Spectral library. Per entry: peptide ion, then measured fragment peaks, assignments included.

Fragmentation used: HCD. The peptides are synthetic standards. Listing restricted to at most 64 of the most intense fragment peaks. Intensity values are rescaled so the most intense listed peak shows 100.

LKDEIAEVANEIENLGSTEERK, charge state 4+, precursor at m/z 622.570
1162.569 : 30 (y10)
1145.552 : 8 (y10-NH3)
1033.527 : 32 (y9)
969.527 : 11 (b9)
919.484 : 21 (y8)
901.452 : 9
898.489 : 36 (b8)
844.927 : 18 (y15^2)
836.414 : 11 (y15-NH3^2)
806.400 : 100 (y7)
799.420 : 100 (b7)
795.392 : 78 (y14^2)
786.880 : 38 (y14-NH3^2)
785.402 : 15
781.413 : 10 (b7-H2O)
771.424 : 8 (a7)
765.355 : 8
759.873 : 99 (y13^2)
751.360 : 25 (y13-NH3^2)
749.378 : 22 (y6)
742.356 : 9
714.340 : 8
702.852 : 42 (y12^2)
693.847 : 23 (y12-H2O^2)
686.336 : 21
678.305 : 8
670.378 : 27 (b6)
662.346 : 16 (y5)
638.330 : 89 (y11^2)
599.340 : 21 (b5)
581.788 : 76 (y10^2)
572.783 : 30 (y10-H2O^2)
571.350 : 9
561.299 : 9 (y4)
558.242 : 8
557.293 : 17
517.268 : 24 (y9^2)
486.251 : 15 (b4)
460.246 : 9 (y8^2)
435.750 : 9
432.256 : 14 (y3)
429.198 : 10 (internal DEIA)
411.186 : 7
403.702 : 9 (y7^2)
400.215 : 15 (b7^2)
386.215 : 9
383.194 : 17
358.160 : 14 (internal DEI)
357.175 : 29 (internal NEI)
321.694 : 8
315.130 : 21 (internal ANE)
303.214 : 13 (y2)
298.103 : 7
286.177 : 9
245.074 : 12
244.093 : 48 (internal NE)
243.134 : 12 (internal EI)
242.186 : 9 (b2)
226.082 : 12 (internal NE-H2O)
216.098 : 12 (internal NE-CO)
215.139 : 12 (internal EI-CO)
201.087 : 17 (internal AE)
186.087 : 14 (internal AN)
129.102 : 23 (y1-H2O)
Posterior probability: 0.99